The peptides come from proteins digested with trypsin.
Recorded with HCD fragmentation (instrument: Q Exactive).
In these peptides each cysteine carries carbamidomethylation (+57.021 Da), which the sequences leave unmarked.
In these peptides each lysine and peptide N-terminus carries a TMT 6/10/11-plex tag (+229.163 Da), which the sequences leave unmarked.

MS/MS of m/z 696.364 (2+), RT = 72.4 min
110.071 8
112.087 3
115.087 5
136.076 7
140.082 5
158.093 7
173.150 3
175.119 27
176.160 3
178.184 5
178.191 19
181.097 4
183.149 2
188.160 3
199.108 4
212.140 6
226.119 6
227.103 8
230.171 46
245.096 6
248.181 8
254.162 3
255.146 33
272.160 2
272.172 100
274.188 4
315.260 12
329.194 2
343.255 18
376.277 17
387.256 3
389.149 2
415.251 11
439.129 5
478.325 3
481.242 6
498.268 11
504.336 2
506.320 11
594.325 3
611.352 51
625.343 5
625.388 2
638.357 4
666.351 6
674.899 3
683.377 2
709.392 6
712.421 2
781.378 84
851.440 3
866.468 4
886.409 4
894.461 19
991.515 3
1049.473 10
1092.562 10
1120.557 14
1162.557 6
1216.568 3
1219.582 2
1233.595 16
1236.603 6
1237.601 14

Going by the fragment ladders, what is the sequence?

The precursor at m/z 696.364 with charge 2+ has a neutral mass of 1390.713 Da.

y ladder, read from the C-terminal end, beginning with water plus a proton (19.018):
y1 175.119: +156.101 = R
y2 272.172: +97.053 = P
y4 498.268: +226.096 = a gap (could be E + P, in either order)
y5 611.352: +113.084 = L/I
y7 886.409: +275.057 = a gap (could be C(+57.02) + D, in either order)
y8 1049.473: +163.064 = Y
Delta mass, final y ion to intact peptide (MH+): 342.25 = L/I with the terminal +229.16

b ladder, starting at 1.007 for a proton, read from the N-terminus:
b1 343.255: +342.248 = L/I with the terminal +229.16
b2 506.320: +163.065 = Y
b3 666.351: +160.031 = C(+57.02)
b4 781.378: +115.027 = D
b5 894.461: +113.083 = L/I
b6 991.515: +97.054 = P
b7 1120.557: +129.042 = E
Gap from the last b ion to MH+ - H2O: 253.15 = a gap (could be P + R, in either order)

LYCDLPEPR is the matched peptide, and its calculated mass is 1390.712 Da. Note that the steps do not separate L from I.

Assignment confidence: firm, 99%
Interpreted peaks: 272.172 [y(2)], 781.378 [b(4)], 611.352 [y(5)], 230.171 [whole tag], 255.146 [y(2)-17], 175.119 [y(1)], 894.461 [b(5)], 343.255 [b(1)], 1120.557 [b(7)], 315.260 [a(1)], 498.268 [y(4)], 506.320 [b(2)], 1049.473 [y(8)], 1092.562 [a(7)], 227.103 [int(PE)], 158.093 [y(1)-17], 136.076 [imm Y], 666.351 [b(3)], 481.242 [y(4)-17], 439.129 [int(YCD)], 866.468 [a(5)], 199.108 [int(PE-28)], 638.357 [a(3)], 886.409 [y(7)], 991.515 [b(6)], 478.325 [a(2)], 594.325 [y(5)-17], 112.087 [imm R-17], 254.162 [y(2)-18], 389.149 [int(CDL)]